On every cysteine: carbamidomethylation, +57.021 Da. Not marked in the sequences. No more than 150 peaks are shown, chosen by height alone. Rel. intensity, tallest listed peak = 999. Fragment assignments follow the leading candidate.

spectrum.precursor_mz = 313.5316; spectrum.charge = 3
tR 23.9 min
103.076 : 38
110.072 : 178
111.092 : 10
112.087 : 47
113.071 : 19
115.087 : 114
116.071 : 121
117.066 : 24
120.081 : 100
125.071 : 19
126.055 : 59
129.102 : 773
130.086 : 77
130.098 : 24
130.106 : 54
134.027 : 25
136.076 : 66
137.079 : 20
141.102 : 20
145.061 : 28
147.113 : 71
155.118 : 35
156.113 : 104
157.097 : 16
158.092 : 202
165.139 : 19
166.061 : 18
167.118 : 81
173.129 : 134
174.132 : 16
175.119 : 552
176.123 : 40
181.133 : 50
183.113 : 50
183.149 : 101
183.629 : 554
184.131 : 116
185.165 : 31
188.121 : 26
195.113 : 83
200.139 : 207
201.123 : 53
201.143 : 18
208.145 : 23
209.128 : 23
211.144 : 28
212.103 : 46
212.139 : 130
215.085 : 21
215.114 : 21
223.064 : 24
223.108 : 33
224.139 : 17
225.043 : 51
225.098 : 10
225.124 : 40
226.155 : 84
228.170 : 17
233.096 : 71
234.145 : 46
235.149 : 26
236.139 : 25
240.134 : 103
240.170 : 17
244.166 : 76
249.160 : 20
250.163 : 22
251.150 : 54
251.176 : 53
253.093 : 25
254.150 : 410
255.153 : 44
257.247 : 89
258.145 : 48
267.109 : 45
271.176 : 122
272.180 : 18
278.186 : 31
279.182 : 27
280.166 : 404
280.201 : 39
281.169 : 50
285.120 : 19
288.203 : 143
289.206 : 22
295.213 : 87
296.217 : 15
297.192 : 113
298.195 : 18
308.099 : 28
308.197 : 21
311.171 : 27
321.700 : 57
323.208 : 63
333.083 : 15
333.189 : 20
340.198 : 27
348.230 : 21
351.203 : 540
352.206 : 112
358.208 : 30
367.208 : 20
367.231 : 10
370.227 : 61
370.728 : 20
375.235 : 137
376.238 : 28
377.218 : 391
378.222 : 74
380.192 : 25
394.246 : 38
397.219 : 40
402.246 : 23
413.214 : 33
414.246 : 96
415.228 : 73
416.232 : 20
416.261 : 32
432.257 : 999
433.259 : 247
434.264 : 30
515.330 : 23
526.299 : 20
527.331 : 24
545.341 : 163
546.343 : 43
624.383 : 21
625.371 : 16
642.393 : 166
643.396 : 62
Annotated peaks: {"175.119": "y1+ +R", "288.203": "y2+ +L", "375.235": "y3+ +S", "188.121": "y3++", "432.257": "y4+ +G", "545.341": "y5+ +L", "642.393": "y6+ +P", "321.700": "y6++", "370.227": "y7++ +P", "200.139": "b2+ +AK", "297.192": "b3+ +P", "394.246": "b4+ +P", "158.092": "y1-NH3+", "271.176": "y2-NH3+", "358.208": "y3-NH3+", "414.246": "y4-H2O+", "415.228": "y4-NH3+", "527.331": "y5-H2O+", "624.383": "y6-H2O+", "625.371": "y6-NH3+", "183.113": "b2-NH3+", "279.182": "b3-H2O+", "280.166": "b3-NH3+", "377.218": "b4-NH3+", "117.066": "internal GS-CO", "145.061": "internal GS", "167.118": "internal PP-CO", "173.129": "internal SL-CO", "183.149": "internal PL-CO", "195.113": "internal PP", "201.123": "internal SL", "211.144": "internal PL", "226.155": "internal KP", "240.134": "internal LGS-H2O", "258.145": "internal LGS", "308.197": "internal PPL", "323.208": "internal KPP", "112.087": "R-NH3 immonium", "174.132": "internal SL-CO iso1", "176.123": "y1+ iso1", "201.143": "b2+ iso1", "272.180": "y2-NH3+ iso1", "281.169": "b3-NH3+ iso1", "289.206": "y2+ iso1", "298.195": "b3+ iso1", "370.728": "y7++ iso1", "376.238": "y3+ iso1", "378.222": "b4-NH3+ iso1", "416.232": "y4-NH3+ iso1", "433.259": "y4+ iso1", "434.264": "y4+ iso2", "546.343": "y5+ iso1", "643.396": "y6+ iso1"}
Possible peptides:
1. AKPPLGSLR: firm, 99%
Mods: none; Formula: C42H75N13O11; Explained intensity: 51%; Cleavages seen: 7 of 8; Precursor neutral mass: 937.573 Da; Peptide ends: one end was not made by the enzyme; Order taken from the database: A1-K2

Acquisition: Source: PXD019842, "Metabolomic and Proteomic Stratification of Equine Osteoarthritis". The sample derives from Equus caballus. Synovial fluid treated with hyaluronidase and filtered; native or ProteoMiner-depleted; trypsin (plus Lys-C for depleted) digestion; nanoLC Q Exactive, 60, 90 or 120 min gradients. The digesting enzyme was trypsin. Note that the instrument was Q Exactive.